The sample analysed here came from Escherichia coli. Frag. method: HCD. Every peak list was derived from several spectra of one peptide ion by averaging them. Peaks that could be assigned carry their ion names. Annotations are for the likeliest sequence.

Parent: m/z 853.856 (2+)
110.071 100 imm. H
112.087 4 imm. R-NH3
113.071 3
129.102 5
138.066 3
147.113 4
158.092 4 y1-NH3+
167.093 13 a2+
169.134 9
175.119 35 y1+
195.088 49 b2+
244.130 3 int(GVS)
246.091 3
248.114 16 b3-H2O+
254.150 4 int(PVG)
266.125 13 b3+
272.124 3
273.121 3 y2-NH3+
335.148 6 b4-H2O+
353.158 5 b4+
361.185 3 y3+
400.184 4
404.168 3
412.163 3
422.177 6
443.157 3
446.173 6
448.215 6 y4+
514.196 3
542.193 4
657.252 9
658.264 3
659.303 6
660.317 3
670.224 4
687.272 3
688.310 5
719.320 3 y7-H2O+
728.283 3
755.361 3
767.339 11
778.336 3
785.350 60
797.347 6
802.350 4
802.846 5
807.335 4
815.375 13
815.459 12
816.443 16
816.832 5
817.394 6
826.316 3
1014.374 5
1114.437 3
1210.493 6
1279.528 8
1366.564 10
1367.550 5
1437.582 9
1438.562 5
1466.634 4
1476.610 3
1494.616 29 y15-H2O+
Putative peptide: HGASC[Carbamidomethyl]PVGM[Oxidation]GVSCSADR
P(correct): 90%
Runners-up: n/a
PTMs: carbamidomethylation on C5 and oxidation on M9
Backbone bonds with an ion: 6 of 16